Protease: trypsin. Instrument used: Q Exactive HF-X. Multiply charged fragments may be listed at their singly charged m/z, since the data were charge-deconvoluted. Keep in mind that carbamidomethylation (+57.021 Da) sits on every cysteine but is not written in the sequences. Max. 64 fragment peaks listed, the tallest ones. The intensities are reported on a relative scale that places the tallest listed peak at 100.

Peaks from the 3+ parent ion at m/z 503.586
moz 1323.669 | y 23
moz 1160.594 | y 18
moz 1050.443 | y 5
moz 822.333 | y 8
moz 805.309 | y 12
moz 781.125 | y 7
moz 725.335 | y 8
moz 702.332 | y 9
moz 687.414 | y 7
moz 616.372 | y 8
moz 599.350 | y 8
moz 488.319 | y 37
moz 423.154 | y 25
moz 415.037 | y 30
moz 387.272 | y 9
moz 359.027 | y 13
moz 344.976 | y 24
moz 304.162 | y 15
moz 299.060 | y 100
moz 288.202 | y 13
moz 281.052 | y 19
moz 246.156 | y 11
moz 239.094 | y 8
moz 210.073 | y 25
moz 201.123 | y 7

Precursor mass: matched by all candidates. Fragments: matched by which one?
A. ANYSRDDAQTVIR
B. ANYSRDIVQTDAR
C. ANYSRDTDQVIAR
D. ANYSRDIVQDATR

ANYSRDDAQTVIR, labeled A.

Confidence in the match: 0.99
Peak assignments:
288.20,y_2
387.27,y_3
488.32,y_4
599.35,y_5-NH3
616.37,y_5
687.41,y_6
805.31,b_7-NH3
822.33,b_7
1160.59,y_10
1323.67,y_11